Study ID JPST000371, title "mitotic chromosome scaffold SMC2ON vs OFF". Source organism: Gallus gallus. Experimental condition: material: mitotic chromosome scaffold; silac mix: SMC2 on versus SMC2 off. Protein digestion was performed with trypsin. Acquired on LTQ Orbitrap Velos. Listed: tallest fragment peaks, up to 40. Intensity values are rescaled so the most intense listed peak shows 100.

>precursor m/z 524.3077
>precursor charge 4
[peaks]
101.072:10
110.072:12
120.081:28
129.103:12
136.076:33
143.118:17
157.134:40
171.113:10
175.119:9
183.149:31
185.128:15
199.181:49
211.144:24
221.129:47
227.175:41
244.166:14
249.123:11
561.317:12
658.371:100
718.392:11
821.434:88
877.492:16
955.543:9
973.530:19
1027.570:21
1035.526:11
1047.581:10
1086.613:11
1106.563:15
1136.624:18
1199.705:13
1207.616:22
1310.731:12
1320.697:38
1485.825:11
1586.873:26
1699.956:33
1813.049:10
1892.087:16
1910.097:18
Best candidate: ALPLLTGTQLIHTDK[Label:13C(6)15N(2)]LSEK[Label:13C(6)15N(2)]
Confidence in the match: 85%
Other possibilities: something unlisted (prob. 15%)
Modifications: a heavy SILAC label on K15 and a heavy SILAC label on K19
Theoretical neutral mass: 2093.2067 Da
Error: -2.4 ppm
Share of listed intensity explained: 28%
Cleavages seen: 8 of 18
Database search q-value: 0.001
Protein match: Heterochromatin protein 1-binding protein 3 (HP1BP3, Q5ZM33)
Protein positions: 15-33
Organism: Gallus gallus
Neutral mass: 2093.202 Da
Order not fixed by the main ion series: A1-L2, G7-Q9, H12-K19
Annotation:
157.13,a2
1699.96,y15
1586.87,y14
973.53,y8
1910.10,y17
1892.09,y17-18
185.13,b2
1199.71,y10
1310.73,y11-17
110.07,Imm-H
1485.83,y13
718.39,y6-17
1086.61,y9
1813.05,y16
101.07,Imm-Q
955.54,y17(2+)